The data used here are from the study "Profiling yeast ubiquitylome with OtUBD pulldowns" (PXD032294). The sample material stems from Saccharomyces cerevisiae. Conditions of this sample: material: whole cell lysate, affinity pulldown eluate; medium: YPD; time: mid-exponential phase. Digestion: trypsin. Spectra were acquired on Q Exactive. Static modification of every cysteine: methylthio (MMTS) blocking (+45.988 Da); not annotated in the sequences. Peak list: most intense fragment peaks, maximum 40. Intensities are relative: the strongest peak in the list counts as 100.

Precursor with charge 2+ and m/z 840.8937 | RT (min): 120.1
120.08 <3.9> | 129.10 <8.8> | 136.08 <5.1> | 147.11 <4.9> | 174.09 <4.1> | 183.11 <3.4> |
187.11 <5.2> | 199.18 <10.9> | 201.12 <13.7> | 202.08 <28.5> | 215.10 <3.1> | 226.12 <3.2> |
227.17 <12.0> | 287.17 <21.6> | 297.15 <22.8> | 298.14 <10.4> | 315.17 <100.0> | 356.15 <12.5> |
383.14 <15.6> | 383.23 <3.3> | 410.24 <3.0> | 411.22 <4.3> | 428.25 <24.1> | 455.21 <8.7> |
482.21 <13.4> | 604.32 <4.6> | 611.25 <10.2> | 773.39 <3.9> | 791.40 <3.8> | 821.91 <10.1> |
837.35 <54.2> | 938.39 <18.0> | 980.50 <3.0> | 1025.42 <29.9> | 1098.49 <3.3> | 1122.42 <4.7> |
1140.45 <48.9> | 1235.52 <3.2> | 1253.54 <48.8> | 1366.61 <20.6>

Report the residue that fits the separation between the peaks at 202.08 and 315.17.
The gap amounts to 113.09; the matching residue is leucine or isoleucine (L/I) at residue mass 113.08.

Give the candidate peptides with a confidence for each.
NSLLLDSTPEEVSCK, firm, 99%

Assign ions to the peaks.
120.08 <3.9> [?] | 129.10 <8.8> [y1-H2O] | 136.08 <5.1> [?] | 147.11 <4.9> [y1] | 174.09 <4.1> [a2] | 183.11 <3.4> [SL-H2O internal] |
187.11 <5.2> [VS internal] | 199.18 <10.9> [LL-CO internal] | 201.12 <13.7> [SL internal] | 202.08 <28.5> [b2] | 215.10 <3.1> [?] | 226.12 <3.2> [?] |
227.17 <12.0> [LL internal] | 287.17 <21.6> [a3] | 297.15 <22.8> [b3-H2O] | 298.14 <10.4> [b3-NH3] | 315.17 <100.0> [b3] | 356.15 <12.5> [PEE internal] |
383.14 <15.6> [y3] | 383.23 <3.3> [?] | 410.24 <3.0> [b4-H2O] | 411.22 <4.3> [b4-NH3] | 428.25 <24.1> [b4] | 455.21 <8.7> [PEEV internal] |
482.21 <13.4> [y4] | 604.32 <4.6> [?] | 611.25 <10.2> [y5] | 773.39 <3.9> [?] | 791.40 <3.8> [?] | 821.91 <10.1> [?] |
837.35 <54.2> [y7] | 938.39 <18.0> [y8] | 980.50 <3.0> [?] | 1025.42 <29.9> [y9] | 1098.49 <3.3> [?] | 1122.42 <4.7> [?] |
1140.45 <48.9> [y10] | 1235.52 <3.2> [y11-H2O] | 1253.54 <48.8> [y11] | 1366.61 <20.6> [y12]